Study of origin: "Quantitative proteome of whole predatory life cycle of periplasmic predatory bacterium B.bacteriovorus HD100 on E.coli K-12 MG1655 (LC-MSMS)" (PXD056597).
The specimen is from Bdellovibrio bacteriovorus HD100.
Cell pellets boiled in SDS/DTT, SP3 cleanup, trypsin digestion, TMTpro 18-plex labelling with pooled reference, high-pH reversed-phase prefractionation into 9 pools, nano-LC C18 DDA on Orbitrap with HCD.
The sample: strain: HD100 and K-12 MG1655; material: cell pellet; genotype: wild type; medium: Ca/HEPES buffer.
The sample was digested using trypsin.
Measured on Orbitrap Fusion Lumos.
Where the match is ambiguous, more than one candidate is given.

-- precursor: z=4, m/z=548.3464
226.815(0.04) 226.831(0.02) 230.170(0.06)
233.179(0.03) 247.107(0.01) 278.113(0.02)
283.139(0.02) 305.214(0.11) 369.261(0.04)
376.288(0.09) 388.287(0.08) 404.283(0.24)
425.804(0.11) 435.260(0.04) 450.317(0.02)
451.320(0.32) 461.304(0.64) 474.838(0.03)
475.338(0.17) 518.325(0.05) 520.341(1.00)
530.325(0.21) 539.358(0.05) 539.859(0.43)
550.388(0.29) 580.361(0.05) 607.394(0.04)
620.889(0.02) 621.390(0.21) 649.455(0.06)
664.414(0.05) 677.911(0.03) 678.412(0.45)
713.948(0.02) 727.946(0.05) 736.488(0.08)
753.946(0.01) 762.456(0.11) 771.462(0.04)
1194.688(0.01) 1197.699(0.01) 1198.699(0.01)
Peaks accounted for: 278.113 is int(YN) | 305.214 is whole tag | 369.261 is b1++ | 425.804 is b2++ | 451.320 is y1 | 475.338 is b3++ | 539.859 is b4++ | 550.388 is y2 | 621.390 is b5++ | 649.455 is y3 | 678.412 is b6++ | 727.946 is b7++ | 736.488 is y4 | 762.456 is b8-H2O++ | 771.462 is b8++
Leading candidate: (tmtpro)-K(tmtpro)LVEYNVSVVK(tmtpro)
P(correct): 0.99
PTMs: a TMTpro tag on the N-terminus, a TMTpro tag on K1 and a TMTpro tag on K11 | Elemental formula: C83[13C]21H175N17[15N]6O26 | Calculated mass: 2189.3605 Da | Mass error: -1.8 ppm | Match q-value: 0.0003 | Source protein: Putative polyketide cyclase (Bd1923, Q6MLT2) | Location: 47-57 | Organism: Bdellovibrio bacteriovorus